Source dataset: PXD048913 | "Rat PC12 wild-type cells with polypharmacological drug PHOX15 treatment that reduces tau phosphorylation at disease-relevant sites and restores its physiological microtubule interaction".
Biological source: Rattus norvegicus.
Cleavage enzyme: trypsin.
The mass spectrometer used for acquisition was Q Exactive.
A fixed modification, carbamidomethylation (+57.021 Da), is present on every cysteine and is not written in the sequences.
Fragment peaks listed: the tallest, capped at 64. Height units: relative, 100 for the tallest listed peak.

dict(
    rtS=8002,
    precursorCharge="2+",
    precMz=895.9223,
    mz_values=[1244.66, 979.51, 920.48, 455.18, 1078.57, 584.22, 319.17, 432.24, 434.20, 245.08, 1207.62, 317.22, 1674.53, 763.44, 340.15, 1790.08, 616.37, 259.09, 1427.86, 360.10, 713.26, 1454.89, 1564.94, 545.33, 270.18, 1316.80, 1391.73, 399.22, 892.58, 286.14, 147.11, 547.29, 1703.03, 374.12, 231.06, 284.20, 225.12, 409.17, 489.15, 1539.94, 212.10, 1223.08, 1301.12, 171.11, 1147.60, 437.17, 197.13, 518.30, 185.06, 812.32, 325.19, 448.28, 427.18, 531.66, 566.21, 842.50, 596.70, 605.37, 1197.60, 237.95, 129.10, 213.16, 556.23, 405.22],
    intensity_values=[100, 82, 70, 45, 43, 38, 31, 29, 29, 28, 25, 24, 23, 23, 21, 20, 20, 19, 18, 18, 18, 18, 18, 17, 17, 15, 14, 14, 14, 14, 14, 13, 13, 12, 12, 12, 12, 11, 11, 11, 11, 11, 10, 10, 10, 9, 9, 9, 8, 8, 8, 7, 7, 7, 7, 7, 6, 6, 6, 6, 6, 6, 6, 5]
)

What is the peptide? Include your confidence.
[Gln->pyro-Glu]-QLDDEEVSEFALDGLK
How sure: secure

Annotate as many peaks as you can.
129.10 [y1-H2O], 147.11 [y1], 197.13 [a2], 225.12 [b2], 286.14 [int LDG], 317.22 [y3], 340.15 [b3], 360.10 [int DDE], 374.12 [int DEE], 399.22 [int LDGL], 427.18 [a4], 432.24 [y4], 437.17 [b4-H2O], 455.18 [b4], 489.15 [int DDEE], 545.33 [y5], 556.23 [a5], 566.21 [b5-H2O], 584.22 [b5], 616.37 [y6], 713.26 [b6], 763.44 [y7], 812.32 [b7], 979.51 [y9], 1078.57 [y10], 1207.62 [y11]

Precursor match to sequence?
The error is +2.4 ppm relative to the theoretical m/z of 895.9202.

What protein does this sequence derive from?
Stalled ribosome sensor GCN1 (Gcn1, F1LRI5), residues 2051 to 2066; it is shared, with other genes numbering 1.

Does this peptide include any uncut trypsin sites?
There are none.

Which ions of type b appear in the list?
b2, b3, b4, b5, b6 and b7.